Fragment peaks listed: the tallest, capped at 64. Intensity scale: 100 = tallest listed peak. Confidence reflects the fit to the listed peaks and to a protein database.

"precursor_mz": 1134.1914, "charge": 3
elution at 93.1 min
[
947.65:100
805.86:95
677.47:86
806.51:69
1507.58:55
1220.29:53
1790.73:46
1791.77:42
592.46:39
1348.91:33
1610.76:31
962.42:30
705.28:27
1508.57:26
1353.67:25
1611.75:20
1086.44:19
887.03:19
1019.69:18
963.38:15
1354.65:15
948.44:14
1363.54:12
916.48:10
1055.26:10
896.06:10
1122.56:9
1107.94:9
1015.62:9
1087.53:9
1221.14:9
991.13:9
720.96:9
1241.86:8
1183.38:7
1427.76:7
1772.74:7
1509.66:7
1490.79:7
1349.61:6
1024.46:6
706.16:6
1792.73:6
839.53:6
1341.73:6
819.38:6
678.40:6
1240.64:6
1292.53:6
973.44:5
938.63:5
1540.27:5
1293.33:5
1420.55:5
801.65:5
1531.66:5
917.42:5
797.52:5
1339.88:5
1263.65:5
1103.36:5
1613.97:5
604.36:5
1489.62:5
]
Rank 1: (+229.16)-DAMGTP(+15.99)GSP(+15.99)GC(+57.02)AGSP(+15.99)GLP(+15.99)GSP(+15.99)GPP(+15.99)GPP(+15.99)GDIVFR
Conf.: likely
Measured neutral mass: 3399.552 Da
Peak annotations:
| m/z | ion |
|---|---|
| 592.46 | y11++ |
| 604.36 | b4 |
| 677.47 | y13++ |
| 705.28 | b5 |
| 706.16 | b5 isotope |
| 720.96 | y14++ |
| 805.86 | y16++ |
| 819.38 | y7 |
| 839.53 | b16++ |
| 887.03 | b17-H2O++ |
| 896.06 | b17++ |
| 916.48 | y8 |
| 917.42 | y8 isotope |
| 947.65 | y19++ |
| 962.42 | b8 |
| 963.38 | b8 isotope |
| 973.44 | y9 |
| 991.13 | y20++ |
| 1015.62 | b20-H2O++ |
| 1019.69 | y21++ |
| 1024.46 | b20++ |
| 1055.26 | y22++ |
| 1086.44 | y10 |
| 1087.53 | y10 isotope |
| 1220.29 | y25++ |
| 1240.64 | y12 |
| 1263.65 | y26++ |
| 1292.53 | b11 |
| 1348.91 | y28++ |
| 1353.67 | y13 |
| 1354.65 | y13 isotope |
| 1363.54 | b12 |
| 1420.55 | b13 |
| 1427.76 | y30++ |
| 1489.62 | b14-H2O |
| 1490.79 | b30++ |
| 1507.58 | b14 |
| 1508.57 | b14 isotope |
| 1540.27 | b31++ |
| 1610.76 | y16 |
| 1611.75 | y16 isotope |
| 1772.74 | b17-H2O |
| 1790.73 | b17 |
| 1791.77 | b17 isotope |

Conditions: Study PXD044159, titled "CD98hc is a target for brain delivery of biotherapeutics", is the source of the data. Sample from Homo sapiens. Protease for the digest: trypsin. Spectra were acquired by CID fragmentation; the instrument was Orbitrap Fusion. Fragment tolerance: 0.5 m/z.